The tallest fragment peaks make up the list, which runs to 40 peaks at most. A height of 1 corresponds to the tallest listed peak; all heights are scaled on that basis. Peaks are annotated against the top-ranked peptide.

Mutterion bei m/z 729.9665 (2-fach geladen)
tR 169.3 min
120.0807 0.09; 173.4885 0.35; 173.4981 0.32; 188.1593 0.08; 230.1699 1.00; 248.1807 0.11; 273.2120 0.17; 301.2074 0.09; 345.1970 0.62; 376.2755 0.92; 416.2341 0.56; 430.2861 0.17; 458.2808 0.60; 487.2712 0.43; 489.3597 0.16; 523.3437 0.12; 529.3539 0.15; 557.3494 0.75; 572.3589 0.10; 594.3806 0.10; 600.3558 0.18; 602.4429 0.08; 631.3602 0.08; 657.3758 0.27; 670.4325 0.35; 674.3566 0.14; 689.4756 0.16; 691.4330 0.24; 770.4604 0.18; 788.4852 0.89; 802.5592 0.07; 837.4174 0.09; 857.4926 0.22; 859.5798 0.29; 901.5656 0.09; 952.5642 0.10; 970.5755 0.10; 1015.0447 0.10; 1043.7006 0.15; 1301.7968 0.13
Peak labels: intact tag (230.1699); a1 (273.2120); b1 (301.2074); y1 (376.2755); b2 (416.2341); b3 (487.2712); y2 (489.3597); a4 (572.3589); b4 (600.3558); y3 (602.4429); b5 (657.3758); y4 (689.4756); b6 (770.4604); y5 (802.5592); b7 (857.4926); y6 (859.5798); b8-H2O (952.5642); b8 (970.5755); y8 (1043.7006)
Potential peptides:
- [TMT6plex]-ADAIGLSLIK[TMT6plex]	near certain, 99%
Formula: C61[13C]8H121N13[15N]2O18
Precursor error: -2.6 ppm
Matched intensity: 49%
Cleavages seen: 9 of 9
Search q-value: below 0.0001
Stretches of unproven order: none
Probable second peptide in the scan: [TMT6plex]-DLVIPPAFK[TMT6plex], 2+, precursor 729.46. Ions: b2 (458.2808); y2 (523.3437); b3 (557.3494); y3 (594.3806); b4 (670.4325); y4 (691.4330); y5 (788.4852); y6 (901.5656)

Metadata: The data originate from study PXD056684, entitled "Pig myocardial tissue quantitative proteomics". Organism(s): Sus scrofa domesticus. The sample: strain: Large White; material: myocardial tissue. Digestion: trypsin. MS/MS on Orbitrap Fusion, fragmentation by HCD.